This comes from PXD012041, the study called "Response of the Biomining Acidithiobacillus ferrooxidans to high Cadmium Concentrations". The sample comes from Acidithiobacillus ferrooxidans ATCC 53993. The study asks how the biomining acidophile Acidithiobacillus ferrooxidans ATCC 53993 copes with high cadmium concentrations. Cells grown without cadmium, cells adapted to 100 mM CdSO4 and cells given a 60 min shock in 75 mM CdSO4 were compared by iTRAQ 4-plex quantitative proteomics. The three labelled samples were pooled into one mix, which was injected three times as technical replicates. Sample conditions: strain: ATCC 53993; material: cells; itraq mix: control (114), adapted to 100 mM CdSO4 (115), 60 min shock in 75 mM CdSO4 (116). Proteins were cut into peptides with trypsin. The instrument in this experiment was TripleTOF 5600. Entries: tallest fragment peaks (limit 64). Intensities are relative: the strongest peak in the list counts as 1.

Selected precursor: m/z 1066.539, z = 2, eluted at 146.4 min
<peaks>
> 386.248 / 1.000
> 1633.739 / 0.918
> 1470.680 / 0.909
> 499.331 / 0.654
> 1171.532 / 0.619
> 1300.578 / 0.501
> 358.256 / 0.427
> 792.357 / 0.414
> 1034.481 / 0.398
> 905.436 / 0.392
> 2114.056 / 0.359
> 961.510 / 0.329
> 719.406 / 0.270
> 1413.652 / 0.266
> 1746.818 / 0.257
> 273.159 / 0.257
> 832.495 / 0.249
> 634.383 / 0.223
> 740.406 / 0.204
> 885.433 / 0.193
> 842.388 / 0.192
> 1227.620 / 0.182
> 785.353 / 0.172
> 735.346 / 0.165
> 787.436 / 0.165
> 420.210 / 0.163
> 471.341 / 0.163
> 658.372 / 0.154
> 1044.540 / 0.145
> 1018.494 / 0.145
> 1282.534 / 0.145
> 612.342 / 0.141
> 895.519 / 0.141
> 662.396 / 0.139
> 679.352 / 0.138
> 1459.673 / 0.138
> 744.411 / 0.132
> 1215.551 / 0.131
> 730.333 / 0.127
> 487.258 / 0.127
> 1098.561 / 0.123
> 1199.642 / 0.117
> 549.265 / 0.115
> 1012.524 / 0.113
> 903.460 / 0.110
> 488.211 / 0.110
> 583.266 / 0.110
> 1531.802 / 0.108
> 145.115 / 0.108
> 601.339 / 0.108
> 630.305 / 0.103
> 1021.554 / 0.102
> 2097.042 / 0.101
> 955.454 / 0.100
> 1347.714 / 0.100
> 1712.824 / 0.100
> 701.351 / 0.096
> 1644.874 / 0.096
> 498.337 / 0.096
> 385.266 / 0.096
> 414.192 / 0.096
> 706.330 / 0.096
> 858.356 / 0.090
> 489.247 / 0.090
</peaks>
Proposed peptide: [iTRAQ4plex]-AGLLYGLEHELGWETSGR (almost certain)
PTMs: an iTRAQ 4-plex tag on the N-terminus | Elemental formula: C93[13C]3H146N25[15N]O29 | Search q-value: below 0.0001 | Protein: Carbohydrate kinase family protein (DN052_05620, A0A2W1K6P3) | Location: 258-275 | Protein's organism: Acidithiobacillus ferrooxidans | Neutral mass: 2131.063 Da
Peaks accounted for: {"358.256": "a(3)", "386.248": "b(3)", "420.210": "y(4)", "499.331": "b(4)", "549.265": "y(5)", "662.396": "b(5)", "719.406": "b(6)", "792.357": "y(7)", "832.495": "b(7)", "905.436": "y(8)", "1034.481": "y(9)", "1171.532": "y(10)", "1199.642": "a(10)", "1227.620": "b(10)", "1300.578": "y(11)", "1413.652": "y(12)", "1470.680": "y(13)", "1633.739": "y(14)", "1746.818": "y(15)"}